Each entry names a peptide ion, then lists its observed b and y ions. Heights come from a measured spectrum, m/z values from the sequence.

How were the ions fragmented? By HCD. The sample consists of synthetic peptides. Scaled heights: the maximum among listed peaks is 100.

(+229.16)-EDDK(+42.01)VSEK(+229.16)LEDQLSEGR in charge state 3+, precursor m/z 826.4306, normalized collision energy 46
175.119 40 y1
232.140 78 y2
359.213 32 b1
361.183 10 y3
448.215 8 y4
474.240 43 b2
561.299 10 y5
589.267 100 b3
689.358 55 y6
702.388 4 y10(2+)
716.390 6 b8(2+)
759.372 47 b4
804.385 17 y7
858.441 21 b5
894.967 4 b11(2+)
933.427 6 y8
945.473 7 b6
1074.515 5 b7

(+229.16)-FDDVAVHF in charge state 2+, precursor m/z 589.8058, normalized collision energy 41
303.145 22 y2
377.239 5 b1
492.266 13 b2
607.292 100 b3
706.361 53 b4
777.398 61 b5
876.466 7 b6

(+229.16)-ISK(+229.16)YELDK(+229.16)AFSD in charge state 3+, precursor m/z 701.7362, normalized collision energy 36
221.077 6 y2
343.254 35 b1
368.145 1 y3
394.276 14 b3(2+)
430.286 11 b2
475.807 12 b4(2+)
540.329 52 b5(2+)
596.871 13 b6(2+)
654.384 100 b7(2+)
787.544 2 b3
796.440 44 y5
833.013 2 b8(2+)
837.461 6 y10(2+)
868.532 2 b9(2+)
880.977 24 y11(2+)
911.467 10 y6
1024.551 11 y7
1079.650 3 b5
1307.761 4 b7
1316.657 4 y9

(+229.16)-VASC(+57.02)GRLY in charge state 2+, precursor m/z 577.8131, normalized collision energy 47
182.081 28 y1
295.165 21 y2
329.239 100 b1
400.276 100 b2
430.734 15 b6(2+)
451.266 11 y3
487.308 91 b3
508.288 14 y4
647.338 45 b4
668.318 13 y5
704.360 45 b5
755.350 16 y6
826.388 44 y7